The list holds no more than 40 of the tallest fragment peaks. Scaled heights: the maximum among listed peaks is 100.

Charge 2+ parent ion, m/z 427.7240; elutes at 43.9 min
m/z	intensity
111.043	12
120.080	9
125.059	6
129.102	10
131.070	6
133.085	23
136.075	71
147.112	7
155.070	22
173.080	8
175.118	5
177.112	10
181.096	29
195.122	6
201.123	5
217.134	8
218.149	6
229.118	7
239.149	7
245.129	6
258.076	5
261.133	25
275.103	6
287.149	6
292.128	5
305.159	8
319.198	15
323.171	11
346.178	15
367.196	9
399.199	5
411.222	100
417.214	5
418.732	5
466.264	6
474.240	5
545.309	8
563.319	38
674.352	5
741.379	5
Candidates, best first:
1. YQPFTAK (confidence 98%)
Theoretical neutral mass: 853.4334 Da
Mass error: +0.1 ppm
Explained intensity: 38%
From protein: Probable xyloglucan endotransglucosylase/hydrolase protein 32 (XTH32, Q9SJL9)
Protein positions: 227-233
Organism: Arabidopsis thaliana
Order not shown by the fragments: Y1-Q2
Fragment annotation: imm. F 120.080, y1-18 129.102, imm. Y 136.075, y1 147.112, y2-17 201.123, y2 218.149, b2-17 275.103, b2 292.128, y3 319.198, int(PFT) 346.178, int(PFTA) 417.214, y4 466.264, y5-18 545.309, y5 563.319, y6-17 674.352

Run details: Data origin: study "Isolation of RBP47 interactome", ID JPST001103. Sample organism: Arabidopsis thaliana. The sample: material: leaf; extract: anti-GFP immunoprecipitate, on-bead tryptic digest. The proteins were cleaved with trypsin. Data acquired on LTQ Orbitrap.